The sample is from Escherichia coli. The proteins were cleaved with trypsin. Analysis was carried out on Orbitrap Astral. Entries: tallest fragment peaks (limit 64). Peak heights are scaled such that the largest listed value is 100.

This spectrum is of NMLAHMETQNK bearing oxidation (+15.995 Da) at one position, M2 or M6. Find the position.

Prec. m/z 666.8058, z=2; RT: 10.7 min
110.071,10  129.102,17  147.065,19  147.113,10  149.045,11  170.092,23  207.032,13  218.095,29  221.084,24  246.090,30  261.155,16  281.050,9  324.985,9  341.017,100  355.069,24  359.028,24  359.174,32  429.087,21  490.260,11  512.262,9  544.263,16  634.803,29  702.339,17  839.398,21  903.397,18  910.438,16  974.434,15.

site: M6 | peptide: NMLAHM[Oxidation]ETQNK. The site that agrees with b2 at 246.090, b3 at 359.174 and y7 at 903.397 is M6 and not M2.

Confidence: high
Peak annotations: 147.11 -> y1, 261.16 -> y2, 490.26 -> y4, 903.40 -> y7, 974.43 -> y8, 544.26 -> y9(2+), 246.09 -> b2, 359.17 -> b3, 129.10 -> y1-18, 702.34 -> y6-64, 839.40 -> y7-64, 910.44 -> y8-64, 512.26 -> y9-64(2+), 218.10 -> a2, 634.80 -> prec-64(2+), 110.07 -> imm H